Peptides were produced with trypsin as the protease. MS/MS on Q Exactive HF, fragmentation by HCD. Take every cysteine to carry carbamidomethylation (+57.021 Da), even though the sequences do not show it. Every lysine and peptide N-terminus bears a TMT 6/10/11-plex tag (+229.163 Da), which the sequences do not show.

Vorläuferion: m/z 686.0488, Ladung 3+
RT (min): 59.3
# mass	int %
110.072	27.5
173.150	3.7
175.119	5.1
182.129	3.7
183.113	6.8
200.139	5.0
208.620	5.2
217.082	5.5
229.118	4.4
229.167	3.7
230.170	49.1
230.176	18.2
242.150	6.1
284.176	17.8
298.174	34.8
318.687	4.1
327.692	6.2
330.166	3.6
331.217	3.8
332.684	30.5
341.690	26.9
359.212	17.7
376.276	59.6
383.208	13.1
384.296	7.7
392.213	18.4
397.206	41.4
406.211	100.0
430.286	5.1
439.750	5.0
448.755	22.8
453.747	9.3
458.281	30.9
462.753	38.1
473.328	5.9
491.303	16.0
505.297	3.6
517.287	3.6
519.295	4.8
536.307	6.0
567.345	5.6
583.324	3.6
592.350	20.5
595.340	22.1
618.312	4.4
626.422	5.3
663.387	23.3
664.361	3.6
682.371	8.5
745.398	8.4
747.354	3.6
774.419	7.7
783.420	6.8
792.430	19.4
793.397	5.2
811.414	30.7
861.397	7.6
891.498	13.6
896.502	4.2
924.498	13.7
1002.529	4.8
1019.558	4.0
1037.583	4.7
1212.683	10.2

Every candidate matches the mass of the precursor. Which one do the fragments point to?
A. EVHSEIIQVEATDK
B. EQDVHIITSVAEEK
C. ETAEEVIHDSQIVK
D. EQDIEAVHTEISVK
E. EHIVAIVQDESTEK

It's A: EVHSEIIQVEATDK. For the b and y ions, the match counts are 21 for A, 4 for B, 2 for C, 2 for D and 3 for E.

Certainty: almost certain
Matched peaks: 110.07 immonium H | 217.08 int SE | 229.12 int VE | 230.17 intact tag | 242.15 int IQ | 298.17 b3²⁺ | 330.17 int SEI | 331.22 a1 | 332.68 b4-H2O²⁺ | 341.69 b4²⁺ | 359.21 b1 | 376.28 y1 | 397.21 b5-H2O²⁺ | 406.21 b5²⁺ | 430.29 a2 | 453.75 b6-H2O²⁺ | 458.28 b2 | 462.75 b6²⁺ | 491.30 y2 | 519.30 b7²⁺ | 567.35 a3 | 583.32 b8²⁺ | 592.35 y3 | 595.34 b3 | 663.39 y4 | 664.36 b4-H2O | 682.37 b4 | 774.42 y5-H2O | 783.42 b12²⁺ | 792.43 y5 | 793.40 b5-H2O | 811.41 b5 | 891.50 y6 | 896.50 a6 | 924.50 b6 | 1002.53 y7-NH3 | 1019.56 y7 | 1037.58 b7